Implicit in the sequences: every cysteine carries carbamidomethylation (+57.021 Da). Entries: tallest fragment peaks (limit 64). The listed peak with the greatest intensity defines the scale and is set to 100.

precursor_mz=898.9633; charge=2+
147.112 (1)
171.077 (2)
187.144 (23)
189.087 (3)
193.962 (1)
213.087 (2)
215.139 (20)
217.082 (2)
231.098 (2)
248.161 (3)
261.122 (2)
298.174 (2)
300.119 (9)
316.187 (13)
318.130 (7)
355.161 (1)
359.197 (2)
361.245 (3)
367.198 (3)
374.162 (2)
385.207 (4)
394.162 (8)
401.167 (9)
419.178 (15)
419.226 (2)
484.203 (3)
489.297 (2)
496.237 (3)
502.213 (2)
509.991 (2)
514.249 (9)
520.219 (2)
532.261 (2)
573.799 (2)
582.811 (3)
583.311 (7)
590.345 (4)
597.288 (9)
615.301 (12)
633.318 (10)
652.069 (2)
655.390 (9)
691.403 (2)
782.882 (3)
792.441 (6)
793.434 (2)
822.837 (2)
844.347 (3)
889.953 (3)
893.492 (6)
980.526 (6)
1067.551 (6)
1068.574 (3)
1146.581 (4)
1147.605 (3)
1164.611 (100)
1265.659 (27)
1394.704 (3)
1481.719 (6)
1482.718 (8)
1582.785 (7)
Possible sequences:
1) TITSETPSSTTTTQITK (99%)
Chemical formula: C74H129N19O32; Error: +3.9 ppm; Intensity explained: 80%; Cleavages seen: 15 of 16; From protein: Protein 4.1 (EPB41, P11171); Precursor neutral mass: 1795.912 Da; Order taken from the database: T1-I2
Identified fragments: y1 +K = 147.11, y2 +T = 248.16, y3 +I = 361.25, y4 +Q = 489.30, y5 +T = 590.35, y6 +T = 691.40, y7 +T = 792.44, y8 +T = 893.49, y9 +S = 980.53, y10 +S = 1067.55, y11 +P = 1164.61, y11^2 = 582.81, y12 +T = 1265.66, y13 +E = 1394.70, y14 +S = 1481.72, y15 +T = 1582.79, b2 +TI = 215.14, b3 +T = 316.19, b5 +SE = 532.26, b6 +T = 633.32, y11-H2O^2 = 573.80, y15-H2O^2 = 782.88, b3-H2O = 298.17, b4-H2O = 385.21, b5-H2O = 514.25, b6-H2O = 615.30, a2 = 187.14, prec-H2O^2 = 889.95, internal-TS-H2O = 171.08, internal-TS = 189.09, internal-ET-H2O = 213.09, internal-SE = 217.08, internal-ET = 231.10, internal-TSE-H2O = 300.12, internal-TSE = 318.13, internal-TSET = 419.18, y14 13C = 1482.72

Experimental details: Taxonomy: Homo sapiens. Fragmented by HCD.